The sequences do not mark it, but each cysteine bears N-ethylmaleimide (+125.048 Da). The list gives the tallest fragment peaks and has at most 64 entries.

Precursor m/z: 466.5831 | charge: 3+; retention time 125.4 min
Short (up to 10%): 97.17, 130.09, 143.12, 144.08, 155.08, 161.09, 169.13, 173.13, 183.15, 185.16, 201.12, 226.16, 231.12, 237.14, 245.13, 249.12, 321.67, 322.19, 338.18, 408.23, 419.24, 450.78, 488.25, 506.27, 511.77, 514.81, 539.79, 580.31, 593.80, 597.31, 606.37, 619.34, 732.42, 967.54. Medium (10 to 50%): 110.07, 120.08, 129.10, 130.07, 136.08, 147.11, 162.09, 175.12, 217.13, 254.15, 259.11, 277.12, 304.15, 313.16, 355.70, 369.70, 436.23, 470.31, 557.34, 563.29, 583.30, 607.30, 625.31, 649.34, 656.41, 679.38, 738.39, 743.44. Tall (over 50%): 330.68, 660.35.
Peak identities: 175.12 -> y1 +R; 322.19 -> y2 +F; 419.24 -> y3 +P; 506.27 -> y4 +S; 563.29 -> y5 +G; 660.35 -> y6 +P; 330.68 -> y6++; 245.13 -> b2 +[+26.0157]-FA; 488.25 -> b4 +DK; 625.31 -> b5 +H; 313.16 -> b5++; 738.39 -> b6 +I; 369.70 -> b6++; 321.67 -> y6-H2O++; 607.30 -> b5-H2O; 304.15 -> b5-H2O++; 217.13 -> a2; 597.31 -> a5; 155.08 -> internal PG; 110.07 -> Imm-H; 120.08 -> Imm-F
Peptide: [+26.0157]-FADKHIPGSPFR - 85%
Modifications: an acetaldehyde adduct on the N-terminus; Monoisotopic mass: 1396.7252 Da; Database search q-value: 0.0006; Protein match: Filamin-A (cher, Q9VEN1); Residues: 1008-1019; Neutral mass: 1396.727 Da; Order taken from the database: F1-A2, D3-K4

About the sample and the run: Biological source: Drosophila melanogaster. The sample: strain: S2R+; material: cells; genotype: control knockdown (lacZ dsRNA). The peptides come from proteins digested with trypsin. MS instrument: Q Exactive Plus | fragmentation: HCD.